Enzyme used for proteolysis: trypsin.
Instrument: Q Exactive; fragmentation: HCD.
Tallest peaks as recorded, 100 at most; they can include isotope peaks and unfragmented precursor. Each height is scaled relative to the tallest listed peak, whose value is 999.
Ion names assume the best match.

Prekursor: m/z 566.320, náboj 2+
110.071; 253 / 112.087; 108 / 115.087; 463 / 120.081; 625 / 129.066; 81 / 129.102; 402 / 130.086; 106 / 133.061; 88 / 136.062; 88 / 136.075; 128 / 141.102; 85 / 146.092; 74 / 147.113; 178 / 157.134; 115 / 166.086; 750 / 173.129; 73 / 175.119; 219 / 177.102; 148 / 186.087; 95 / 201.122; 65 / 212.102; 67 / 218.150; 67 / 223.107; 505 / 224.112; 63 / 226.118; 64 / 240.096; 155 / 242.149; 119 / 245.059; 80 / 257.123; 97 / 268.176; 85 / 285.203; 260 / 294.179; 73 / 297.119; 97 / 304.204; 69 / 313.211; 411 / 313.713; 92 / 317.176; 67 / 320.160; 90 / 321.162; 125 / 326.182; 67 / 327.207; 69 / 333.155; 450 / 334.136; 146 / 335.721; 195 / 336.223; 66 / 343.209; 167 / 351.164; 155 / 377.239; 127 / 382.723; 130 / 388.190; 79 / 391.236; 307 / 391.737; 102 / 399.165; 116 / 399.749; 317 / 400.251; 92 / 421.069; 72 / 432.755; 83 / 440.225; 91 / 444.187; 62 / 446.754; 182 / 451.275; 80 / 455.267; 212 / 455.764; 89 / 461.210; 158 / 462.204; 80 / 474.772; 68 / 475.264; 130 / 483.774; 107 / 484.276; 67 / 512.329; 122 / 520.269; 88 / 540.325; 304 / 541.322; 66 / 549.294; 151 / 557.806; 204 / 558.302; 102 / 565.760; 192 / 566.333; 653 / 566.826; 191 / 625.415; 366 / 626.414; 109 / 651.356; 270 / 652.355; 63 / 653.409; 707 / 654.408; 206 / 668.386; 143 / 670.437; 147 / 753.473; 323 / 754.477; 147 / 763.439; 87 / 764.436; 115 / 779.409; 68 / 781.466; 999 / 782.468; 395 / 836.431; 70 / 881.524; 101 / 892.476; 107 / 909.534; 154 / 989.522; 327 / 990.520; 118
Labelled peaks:
166.086	y1
223.107	y2
351.164	y3
285.203	b2
540.325	b5
653.409	b6
327.207	b6^2
781.466	b7
391.236	b7^2
909.534	b8
455.267	b8^2
483.774	b9^2
333.155	y3-H2O
334.136	y3-NH3
461.210	y4-H2O
268.176	b2-NH3
451.275	b4-H2O
764.436	b7-NH3
382.723	b7-NH3^2
446.754	b8-NH3^2
474.772	b9-H2O^2
475.264	b9-NH3^2
512.329	a5
625.415	a6
753.473	a7
881.524	a8
557.806	parent-NH3^2
112.087	imm. R-NH3
120.081	imm. F
224.112	y2 isotope
391.737	b7^2 isotope
455.764	b8^2 isotope
484.276	b9^2 isotope
626.414	a6 isotope
654.408	b6 isotope
754.477	a7 isotope
782.468	b7 isotope
Candidates:
* RKPSALQQGF (0.99)
Cleavages seen: 6 of 9; Precursor neutral mass: 1130.625 Da; Order taken from the database: R1-K2, P3-A5